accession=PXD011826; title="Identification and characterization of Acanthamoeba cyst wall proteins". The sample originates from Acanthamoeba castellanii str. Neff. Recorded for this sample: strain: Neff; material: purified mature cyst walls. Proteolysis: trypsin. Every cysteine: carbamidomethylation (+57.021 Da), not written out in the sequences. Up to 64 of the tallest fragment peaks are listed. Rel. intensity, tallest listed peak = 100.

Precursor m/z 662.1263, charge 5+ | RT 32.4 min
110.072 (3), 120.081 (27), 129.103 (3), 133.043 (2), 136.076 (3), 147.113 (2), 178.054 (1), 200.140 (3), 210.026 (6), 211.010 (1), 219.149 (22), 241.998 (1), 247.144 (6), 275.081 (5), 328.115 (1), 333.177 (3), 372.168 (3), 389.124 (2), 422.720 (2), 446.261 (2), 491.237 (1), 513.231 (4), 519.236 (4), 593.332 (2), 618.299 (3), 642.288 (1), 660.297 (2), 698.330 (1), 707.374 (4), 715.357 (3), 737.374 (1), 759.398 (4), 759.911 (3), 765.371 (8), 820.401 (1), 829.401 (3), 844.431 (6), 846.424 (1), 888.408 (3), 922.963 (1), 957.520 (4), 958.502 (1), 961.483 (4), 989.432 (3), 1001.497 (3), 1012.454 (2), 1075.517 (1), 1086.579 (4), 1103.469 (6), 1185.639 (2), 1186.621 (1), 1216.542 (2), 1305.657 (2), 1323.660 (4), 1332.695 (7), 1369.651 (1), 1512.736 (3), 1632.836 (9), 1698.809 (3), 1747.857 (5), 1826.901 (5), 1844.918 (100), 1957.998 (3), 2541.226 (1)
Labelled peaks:
147.113	y1
333.177	y3
446.261	y4
593.332	y5
707.374	y6
844.431	y7
422.720	y7^2
957.520	y8
1185.639	y10
1332.695	y11
1632.836	y14
1747.857	y15
1844.918	y16
922.963	y16^2
1957.998	y17
247.144	b2
618.299	b5
765.371	b6
961.483	b8
129.103	y1-H2O
1826.901	y16-H2O
219.149	a2
737.374	a6
275.081	int(NC)
328.115	int(PDD)
372.168	int(YAH)
389.124	int(NCN)
513.231	int(PDDGK)
519.236	int(YAHF)
660.297	int(PDDGKF)
698.330	int(PVNCNI)
110.072	Imm-H
120.081	Imm-F
133.043	Imm-C(cam)
136.076	Imm-Y
Proposed sequence: FVYAHFPVNCNIPDDGKFVEIHNFLGEK [very high]
PTMs: only the fixed ones
Formula: C154H220N38O42S
Calculated monoisotopic mass: 3305.5968 Da
Mass error: -0.5 ppm
Matched intensity: 79%
Cleavages seen: 17 of 27
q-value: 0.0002
Source protein: Ribosomal protein L6, putative (ACA1_094930, L8GJF7)
Residues: 94-121
Species: Acanthamoeba castellanii
Neutral mass: 3305.595 Da
Order not fixed by the main ion series: F1-V2, Y3-H5, P7-V8, N9-N11, D15-K17, V19-E20, G26-E27